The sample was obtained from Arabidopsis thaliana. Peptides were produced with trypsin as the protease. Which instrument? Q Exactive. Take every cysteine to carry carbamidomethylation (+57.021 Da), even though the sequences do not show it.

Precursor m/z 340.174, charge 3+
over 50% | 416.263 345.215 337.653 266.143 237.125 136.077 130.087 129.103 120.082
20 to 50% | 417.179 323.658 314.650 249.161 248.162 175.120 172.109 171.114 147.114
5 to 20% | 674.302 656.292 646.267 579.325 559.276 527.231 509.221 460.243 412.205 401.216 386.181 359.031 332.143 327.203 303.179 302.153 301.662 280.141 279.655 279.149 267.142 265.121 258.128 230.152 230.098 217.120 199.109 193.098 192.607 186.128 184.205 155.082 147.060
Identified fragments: 147.114 -> y1 +K; 248.162 -> y2 +T; 345.215 -> y3 +P; 674.302 -> b6; 337.653 -> b6(2+); 386.181 -> b7(2+) +P; 129.103 -> y1-H2O; 130.087 -> y1-NH3; 230.152 -> y2-H2O; 327.203 -> y3-H2O; 258.128 -> b2-H2O; 412.205 -> b4-H2O; 559.276 -> b5-H2O; 280.141 -> b5-H2O(2+); 656.292 -> b6-H2O; 302.153 -> int(PGF); 120.082 -> immonium F
Call: M[Oxidation]KPGFD[Dehydrated]PTK
Posterior probability: 25%
Lower-ranked matches: nothing close
Precursor neutral mass: 1017.500 Da